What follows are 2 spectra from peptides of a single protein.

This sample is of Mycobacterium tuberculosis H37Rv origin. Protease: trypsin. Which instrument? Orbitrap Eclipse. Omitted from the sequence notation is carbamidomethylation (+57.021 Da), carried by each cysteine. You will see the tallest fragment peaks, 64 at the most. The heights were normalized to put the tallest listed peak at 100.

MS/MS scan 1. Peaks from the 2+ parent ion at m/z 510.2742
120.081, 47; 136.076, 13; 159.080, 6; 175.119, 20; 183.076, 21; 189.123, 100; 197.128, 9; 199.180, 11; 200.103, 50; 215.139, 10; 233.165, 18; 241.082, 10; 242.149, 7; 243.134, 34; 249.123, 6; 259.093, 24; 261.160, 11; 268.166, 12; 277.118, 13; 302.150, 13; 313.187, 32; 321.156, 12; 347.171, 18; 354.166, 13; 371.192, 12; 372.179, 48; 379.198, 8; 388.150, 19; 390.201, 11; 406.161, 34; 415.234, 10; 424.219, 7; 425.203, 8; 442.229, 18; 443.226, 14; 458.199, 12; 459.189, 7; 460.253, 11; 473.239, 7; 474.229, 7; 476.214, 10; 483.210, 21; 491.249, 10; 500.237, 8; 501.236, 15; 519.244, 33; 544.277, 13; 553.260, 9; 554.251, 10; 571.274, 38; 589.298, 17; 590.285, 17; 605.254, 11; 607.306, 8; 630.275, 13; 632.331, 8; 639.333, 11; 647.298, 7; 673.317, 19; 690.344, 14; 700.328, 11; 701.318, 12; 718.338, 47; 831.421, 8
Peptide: AQLEEFIIG (99%)
Matched peaks: imm. F 120.081 | b2-17 183.076 | y2 189.123 | b2 200.103 | b3 313.187 | internal LEE-18 354.166 | internal QLE 371.192 | internal LEE 372.179 | internal EEF-18 388.150 | internal EFI 390.201 | internal EEF 406.161 | b4-18 424.219 | b4-17 425.203 | b4 442.229 | internal QLEE 500.237 | internal LEEF 519.244 | b5-18 553.260 | b5-17 554.251 | b5 571.274 | a6 690.344 | b6-18 700.328 | b6-17 701.318 | b6 718.338 | b7 831.421

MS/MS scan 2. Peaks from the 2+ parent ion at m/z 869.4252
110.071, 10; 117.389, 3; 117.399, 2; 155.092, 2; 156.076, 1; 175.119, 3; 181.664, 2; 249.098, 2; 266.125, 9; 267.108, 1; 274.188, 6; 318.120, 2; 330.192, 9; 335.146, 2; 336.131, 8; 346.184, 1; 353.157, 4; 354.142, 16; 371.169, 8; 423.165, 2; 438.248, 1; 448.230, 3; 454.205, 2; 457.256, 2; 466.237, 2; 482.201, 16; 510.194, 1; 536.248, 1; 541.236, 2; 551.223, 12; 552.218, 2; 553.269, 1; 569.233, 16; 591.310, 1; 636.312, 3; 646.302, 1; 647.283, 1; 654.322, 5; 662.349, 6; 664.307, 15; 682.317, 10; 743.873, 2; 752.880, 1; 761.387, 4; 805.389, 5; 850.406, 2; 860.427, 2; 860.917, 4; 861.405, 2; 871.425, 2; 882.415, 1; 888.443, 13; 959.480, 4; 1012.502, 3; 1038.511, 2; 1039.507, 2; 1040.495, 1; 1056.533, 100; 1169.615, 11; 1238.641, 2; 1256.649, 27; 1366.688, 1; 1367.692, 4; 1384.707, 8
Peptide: SEHQSLPAPEASTEVR (99%)
Matched peaks: imm. H 110.071 | y1 175.119 | internal EH-18 249.098 | internal HQ 266.125 | internal EH 267.108 | y2 274.188 | internal HQS-18 335.146 | b3-18 336.131 | internal HQS 353.157 | b3 354.142 | a4 454.205 | b4 482.201 | a5 541.236 | b5-18 551.223 | b5 569.233 | y5 591.310 | a6 654.322 | y6 662.349 | b6-18 664.307 | b6 682.317 | y14-17^2 752.880 | y14^2 761.387 | b8 850.406 | p-18^2 860.427 | p-17^2 860.917 | y8 888.443 | y9 959.480 | y10-17 1039.507 | y10 1056.533 | y11 1169.615 | y12-18 1238.641 | y12 1256.649 | y13-18 1366.688 | y13-17 1367.692 | y13 1384.707

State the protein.
Inositol-3-phosphate synthase (ino1, P9WKI1).

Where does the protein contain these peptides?
SEHQSLPAPEASTEVR (2-17), AQLEEFIIG (359-367).

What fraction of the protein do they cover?
Coverage 7% (25/367 residues).